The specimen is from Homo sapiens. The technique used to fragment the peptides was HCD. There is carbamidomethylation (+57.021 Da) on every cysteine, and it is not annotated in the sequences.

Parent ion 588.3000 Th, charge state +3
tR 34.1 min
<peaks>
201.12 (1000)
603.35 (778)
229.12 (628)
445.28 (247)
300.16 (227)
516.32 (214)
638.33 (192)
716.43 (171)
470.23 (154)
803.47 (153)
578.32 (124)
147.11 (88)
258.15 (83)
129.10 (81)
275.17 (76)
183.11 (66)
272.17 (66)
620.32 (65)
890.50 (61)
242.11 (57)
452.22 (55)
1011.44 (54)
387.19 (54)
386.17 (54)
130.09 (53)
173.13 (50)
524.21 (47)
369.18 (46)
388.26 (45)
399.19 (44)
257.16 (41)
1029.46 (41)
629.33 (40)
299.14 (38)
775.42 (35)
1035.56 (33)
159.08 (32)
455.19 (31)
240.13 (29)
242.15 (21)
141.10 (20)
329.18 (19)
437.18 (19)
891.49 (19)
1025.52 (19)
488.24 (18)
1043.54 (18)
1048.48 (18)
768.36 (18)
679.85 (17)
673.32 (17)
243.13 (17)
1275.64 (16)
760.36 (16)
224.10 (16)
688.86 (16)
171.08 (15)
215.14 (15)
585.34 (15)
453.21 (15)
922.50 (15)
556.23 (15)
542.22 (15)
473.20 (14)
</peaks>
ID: DLASTPGSGSSSISAGLQK
Estimated probability: 0.99
Also possible: -
Monoisotopic mass: 1761.8745 Da | Error: +2.1 ppm | Organism: Homo sapiens | Precursor neutral mass: 1761.878 Da
Matched peaks:
- y1-H2O, 129.10
- y1-NH3, 130.09
- y1, 147.11
- internal-AS, 159.08
- a2, 201.12
- internal-PGS-H2O, 224.10
- b2, 229.12
- internal-PGS, 242.11
- internal-LQ, 242.15
- y2-H2O, 257.16
- y2-NH3, 258.15
- y2, 275.17
- internal-PGSG, 299.14
- b3, 300.16
- internal-ISAG, 329.18
- b4-H2O, 369.18
- internal-PGSGS, 386.17
- b4, 387.19
- y3, 388.26
- y4, 445.28
- b5-H2O, 470.23
- internal-PGSGSS, 473.20
- b5, 488.24
- y5, 516.32
- y6-H2O, 585.34
- y6, 603.35
- y14-H2O++, 629.33
- y14++, 638.33
- y15-H2O++, 679.85
- y15++, 688.86
- y7, 716.43
- b9-H2O, 768.36
- y8, 803.47
- y9, 890.50
- b12-H2O, 1029.46